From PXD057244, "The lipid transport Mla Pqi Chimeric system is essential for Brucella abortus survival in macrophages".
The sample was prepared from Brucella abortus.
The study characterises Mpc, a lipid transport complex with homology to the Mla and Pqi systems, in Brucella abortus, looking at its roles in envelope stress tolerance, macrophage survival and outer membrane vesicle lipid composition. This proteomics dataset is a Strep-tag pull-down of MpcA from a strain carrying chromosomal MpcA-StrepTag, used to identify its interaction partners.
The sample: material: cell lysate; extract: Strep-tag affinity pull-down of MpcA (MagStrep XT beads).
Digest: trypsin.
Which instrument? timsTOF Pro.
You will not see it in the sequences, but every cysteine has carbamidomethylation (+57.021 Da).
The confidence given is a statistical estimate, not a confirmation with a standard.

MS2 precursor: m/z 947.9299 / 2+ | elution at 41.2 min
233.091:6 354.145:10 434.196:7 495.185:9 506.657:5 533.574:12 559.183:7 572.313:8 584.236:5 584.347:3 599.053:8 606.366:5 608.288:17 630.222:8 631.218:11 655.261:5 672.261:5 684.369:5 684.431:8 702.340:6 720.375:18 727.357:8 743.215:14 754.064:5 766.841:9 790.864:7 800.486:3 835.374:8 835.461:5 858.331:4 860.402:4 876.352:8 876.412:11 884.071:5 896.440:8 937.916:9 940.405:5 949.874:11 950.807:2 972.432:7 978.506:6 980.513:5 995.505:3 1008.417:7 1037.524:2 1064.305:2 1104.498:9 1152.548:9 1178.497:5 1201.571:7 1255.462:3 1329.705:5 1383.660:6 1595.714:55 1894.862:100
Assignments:
- 720.375: y6+
- 980.513: y8+
- 1037.524: y9+
- 1152.548: y10+
- 1383.660: y12+
- 1595.714: y14+
- 672.261: b6+
- 858.331: b8+
- 1894.862: precursor+
Proposed sequence: IDAPDCAN(+0.98)GFILDGYPR (0.55)